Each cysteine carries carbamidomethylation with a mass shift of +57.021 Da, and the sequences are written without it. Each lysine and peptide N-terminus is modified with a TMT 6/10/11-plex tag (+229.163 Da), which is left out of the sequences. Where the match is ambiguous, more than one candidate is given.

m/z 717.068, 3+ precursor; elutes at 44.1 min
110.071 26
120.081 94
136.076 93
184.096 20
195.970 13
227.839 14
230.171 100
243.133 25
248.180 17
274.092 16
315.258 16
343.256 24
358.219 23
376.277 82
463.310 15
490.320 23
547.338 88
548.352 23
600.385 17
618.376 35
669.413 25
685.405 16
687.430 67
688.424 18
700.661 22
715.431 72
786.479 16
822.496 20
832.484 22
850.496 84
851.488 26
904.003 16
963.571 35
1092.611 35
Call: ISGLSYLELDNPAGNK [near certain, 99%]
PTMs: only the fixed ones
Formula: C90[13C]8H159N21[15N]2O30
Monoisotopic mass: 2148.1832 Da
Share of listed intensity explained: 72%
Protein match: Complement component C7 (C7, P10643)
Protein positions: 385-400
Species: Homo sapiens
Ions assigned:
intact tag: 230.171
Imm-Y: 136.076
y3: 547.338
b6: 850.496
y1: 376.277
y5: 715.431
b5: 687.430
y4: 618.376
b7: 963.571
b8: 1092.611
int. LE: 243.133
b5-18: 669.413
b1: 343.256
y5^2: 358.219
y2: 490.320
b6-18: 832.484
a6: 822.496
b4: 600.385
a1: 315.258

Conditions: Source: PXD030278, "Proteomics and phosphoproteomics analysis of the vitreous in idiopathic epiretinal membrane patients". The sample was prepared from Homo sapiens. Cleavage enzyme: trypsin. Instrument used: Orbitrap Exploris 480. Fragmentation used: HCD.